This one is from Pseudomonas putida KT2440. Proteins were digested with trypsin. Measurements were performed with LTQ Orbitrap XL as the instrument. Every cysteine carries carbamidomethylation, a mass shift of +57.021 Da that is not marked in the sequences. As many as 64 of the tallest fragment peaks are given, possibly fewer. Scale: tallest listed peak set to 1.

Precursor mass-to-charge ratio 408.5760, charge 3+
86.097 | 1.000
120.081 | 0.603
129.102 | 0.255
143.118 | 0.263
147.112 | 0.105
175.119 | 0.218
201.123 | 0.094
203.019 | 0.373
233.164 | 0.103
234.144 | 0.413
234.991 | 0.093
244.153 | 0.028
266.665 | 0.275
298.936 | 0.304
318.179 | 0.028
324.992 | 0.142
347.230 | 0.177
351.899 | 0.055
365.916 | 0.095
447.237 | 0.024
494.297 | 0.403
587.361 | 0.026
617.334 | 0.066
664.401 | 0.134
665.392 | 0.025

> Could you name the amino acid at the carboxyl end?
K = lysine.

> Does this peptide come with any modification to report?
None.

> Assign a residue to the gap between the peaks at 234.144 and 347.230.
Difference 113.086, in line with leucine or isoleucine (L/I) (residue mass 113.084).

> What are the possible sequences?
GKGFGLGLFLSK
Confidence: 0.99
Alternatives: nothing close

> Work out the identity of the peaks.
86.10: Imm-L/I, 120.08: Imm-F, 129.10: y(1)-H2O, 147.11: y(1), 201.12: int LS, 234.14: y(2), 318.18: int FGL, 347.23: y(3), 447.24: b(5), 494.30: y(4), 617.33: b(7), 664.40: y(6)

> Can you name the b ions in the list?
b5 and b7.

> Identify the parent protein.
histidine kinase (PP_0887, Q88PG3), residues 405 to 416.

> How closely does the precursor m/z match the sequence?
The deviation from the calculated m/z of 408.5764 is -1.0 ppm.

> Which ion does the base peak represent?
Peak at m/z 86.097, assigned Imm-L/I: the immonium ion of leucine or isoleucine.